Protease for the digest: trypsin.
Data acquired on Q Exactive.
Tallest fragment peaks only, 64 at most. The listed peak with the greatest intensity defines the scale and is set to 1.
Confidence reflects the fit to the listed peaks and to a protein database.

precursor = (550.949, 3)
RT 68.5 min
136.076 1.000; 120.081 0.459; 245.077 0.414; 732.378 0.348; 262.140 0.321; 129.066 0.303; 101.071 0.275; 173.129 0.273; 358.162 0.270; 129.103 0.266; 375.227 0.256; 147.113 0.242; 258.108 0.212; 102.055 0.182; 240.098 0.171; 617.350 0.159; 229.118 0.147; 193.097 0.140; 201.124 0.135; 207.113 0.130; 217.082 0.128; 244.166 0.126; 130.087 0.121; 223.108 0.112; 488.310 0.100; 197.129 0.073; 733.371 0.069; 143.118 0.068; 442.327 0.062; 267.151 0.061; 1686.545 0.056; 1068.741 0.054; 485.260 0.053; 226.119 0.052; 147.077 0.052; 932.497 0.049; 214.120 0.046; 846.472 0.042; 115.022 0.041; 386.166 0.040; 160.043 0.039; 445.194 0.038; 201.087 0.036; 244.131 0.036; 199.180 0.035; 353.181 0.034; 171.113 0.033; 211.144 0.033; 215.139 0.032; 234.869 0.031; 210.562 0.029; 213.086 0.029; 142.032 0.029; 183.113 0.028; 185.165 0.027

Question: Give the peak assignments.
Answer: [(147.113, "y1"), (262.140, "y2"), (375.227, "y3"), (488.310, "y4"), (617.350, "y5"), (732.378, "y6"), (932.497, "y8"), (129.066, "b2"), (258.108, "b3"), (386.166, "b4"), (129.103, "y1-H2O"), (130.087, "y1-NH3"), (244.131, "y2-H2O"), (240.098, "b3-H2O"), (101.071, "a2"), (143.118, "int(LG-CO)"), (171.113, "int(LG)"), (173.129, "int(SL-CO)"), (183.113, "int(SL-H2O)"), (201.087, "int(AE)"), (201.124, "int(SL)"), (217.082, "int(DE-CO)"), (229.118, "int(LD)"), (245.077, "int(DE)"), (358.162, "int(LDE)"), (445.194, "int(SLDE)"), (102.055, "imm E"), (136.076, "imm Y")]

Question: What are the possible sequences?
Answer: GAEQLGYSLDELLDK
Confidence: 0.99

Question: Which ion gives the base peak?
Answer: For m/z 136.076, the assignment is imm Y: the immonium ion of tyrosine.

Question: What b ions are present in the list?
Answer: b2, b3 and b4.

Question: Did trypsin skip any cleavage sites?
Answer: No, none.